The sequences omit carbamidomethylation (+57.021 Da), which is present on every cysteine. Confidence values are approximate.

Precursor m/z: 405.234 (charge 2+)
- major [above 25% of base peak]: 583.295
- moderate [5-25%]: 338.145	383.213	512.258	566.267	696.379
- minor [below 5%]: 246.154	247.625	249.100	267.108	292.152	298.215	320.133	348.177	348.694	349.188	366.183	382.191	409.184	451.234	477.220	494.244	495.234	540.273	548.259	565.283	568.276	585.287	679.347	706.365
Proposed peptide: LIAEHAR
ID confidence: almost certain
Next best: none
Elemental formula: C35H60N12O10
Calculated monoisotopic mass: 808.4555 Da
Backbone bonds with an ion: 5 of 6
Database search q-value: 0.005
Neutral mass: 808.453 Da
Cleavage: one end was not made by the enzyme
Stretches of unproven order: A6-R7
Interpreted peaks:
246.154  y2
383.213  y3
512.258  y4
583.295  y5
292.152  y5(2+)
696.379  y6
348.694  y6(2+)
298.215  b3
366.183  y3-NH3
494.244  y4-H2O
495.234  y4-NH3
247.625  y4-H2O(2+)
565.283  y5-H2O
566.267  y5-NH3
679.347  y6-NH3
249.100  int EH-H2O
267.108  int EH
320.133  int AEH-H2O
338.145  int AEH
409.184  int AEHA
451.234  int IAEH

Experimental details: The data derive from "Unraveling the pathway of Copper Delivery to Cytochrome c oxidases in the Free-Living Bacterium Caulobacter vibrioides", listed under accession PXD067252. This one is from Caulobacter vibrioides NA1000. Sample details: strain: NA1000; material: whole cells. The proteins had been digested by trypsin. Instrument of acquisition: timsTOF Pro.